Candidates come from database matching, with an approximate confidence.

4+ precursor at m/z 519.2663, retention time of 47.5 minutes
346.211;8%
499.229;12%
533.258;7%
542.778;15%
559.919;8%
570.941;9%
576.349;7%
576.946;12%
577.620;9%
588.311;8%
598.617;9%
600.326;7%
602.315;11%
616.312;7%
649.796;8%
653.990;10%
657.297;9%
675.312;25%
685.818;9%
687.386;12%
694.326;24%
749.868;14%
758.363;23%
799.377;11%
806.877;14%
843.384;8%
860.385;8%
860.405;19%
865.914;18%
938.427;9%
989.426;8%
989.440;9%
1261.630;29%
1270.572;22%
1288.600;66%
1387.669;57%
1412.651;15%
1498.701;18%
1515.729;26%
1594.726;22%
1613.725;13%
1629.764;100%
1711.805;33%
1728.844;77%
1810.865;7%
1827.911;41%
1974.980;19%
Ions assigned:
b3 346.211
y14^3+ 576.946
y5-H2O 657.297
y5 675.312
y11-NH3^2+ 685.818
b6 687.386
y11^2+ 694.326
y12^2+ 758.363
y13-NH3^2+ 806.877
y7 860.385
y8 989.426
y10-H2O 1270.572
y10 1288.600
y11 1387.669
y12-NH3 1498.701
y12 1515.729
y13 1629.764
y14-NH3 1711.805
y14 1728.844
y15-NH3 1810.865
y15 1827.911
y16 1974.980
Call: VFVVNQVNK[Carbamidomethyl]EGQFDEHK
Reliability: moderate
Not ruled out: -

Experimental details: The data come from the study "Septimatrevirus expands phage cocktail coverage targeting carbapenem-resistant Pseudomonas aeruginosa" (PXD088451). The digesting enzyme was trypsin. Recorded on timsTOF HT.